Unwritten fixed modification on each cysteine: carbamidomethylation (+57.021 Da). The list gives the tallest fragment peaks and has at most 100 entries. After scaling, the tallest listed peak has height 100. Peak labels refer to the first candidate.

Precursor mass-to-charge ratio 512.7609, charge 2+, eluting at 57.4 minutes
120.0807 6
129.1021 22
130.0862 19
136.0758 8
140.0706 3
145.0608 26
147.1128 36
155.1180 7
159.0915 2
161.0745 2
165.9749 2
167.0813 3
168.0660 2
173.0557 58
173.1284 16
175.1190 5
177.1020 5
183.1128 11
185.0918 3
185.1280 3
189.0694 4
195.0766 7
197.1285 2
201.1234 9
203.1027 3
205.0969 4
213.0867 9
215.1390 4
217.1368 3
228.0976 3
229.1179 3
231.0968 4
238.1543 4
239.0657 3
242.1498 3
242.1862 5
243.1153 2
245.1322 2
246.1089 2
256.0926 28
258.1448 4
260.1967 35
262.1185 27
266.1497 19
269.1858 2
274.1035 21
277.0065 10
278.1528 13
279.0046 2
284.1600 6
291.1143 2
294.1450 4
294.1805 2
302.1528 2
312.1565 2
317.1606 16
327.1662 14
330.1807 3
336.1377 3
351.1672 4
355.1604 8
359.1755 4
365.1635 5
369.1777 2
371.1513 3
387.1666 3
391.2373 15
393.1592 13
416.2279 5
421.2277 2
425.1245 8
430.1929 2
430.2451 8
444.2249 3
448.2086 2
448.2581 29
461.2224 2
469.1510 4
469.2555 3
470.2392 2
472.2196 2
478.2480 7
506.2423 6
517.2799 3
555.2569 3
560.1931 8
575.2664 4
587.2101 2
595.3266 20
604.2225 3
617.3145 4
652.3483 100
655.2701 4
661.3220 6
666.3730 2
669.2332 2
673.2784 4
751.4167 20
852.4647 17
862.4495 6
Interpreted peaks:
y1 +K 147.11
y2 +L 260.20
y3 +M 391.24
y4 +G 448.26
y5 +F 595.33
y6 +G 652.35
y7 +V 751.42
y8 +T 852.46
b1 +(+43.01)-E 173.06
b2 +T 274.10
b4 +VG 430.19
y1-18 129.10
y1-17 130.09
y2-18 242.19
y4-18 430.25
b2-18 256.09
b3-18 355.16
a1 145.06
a2 246.11
GM-28 internal 161.07
TV-28 internal 173.13
GF-28 internal 177.10
TV-18 internal 183.11
GM internal 189.07
TV internal 201.12
GF internal 205.10
ML-28 internal 217.14
ML internal 245.13
TVG internal 258.14
GFG internal 262.12
GML internal 302.15
FGM internal 336.14
GFGM internal 393.16
imm. F 120.08
Top hit: (+43.01)-ETVGFGMLK, 99%
Mods: carbamylation on the N-terminus
Elemental formula: C45H73N11O14S
Calculated monoisotopic mass: 1023.5059 Da
Precursor error: +1.3 ppm
Share of listed intensity explained: 66%
Protein match: Ragulator complex protein LAMTOR2 (LAMTOR2, Q9Y2Q5)

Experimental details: Origin (species): Homo sapiens. enzyme=trypsin. Fragmentation = HCD.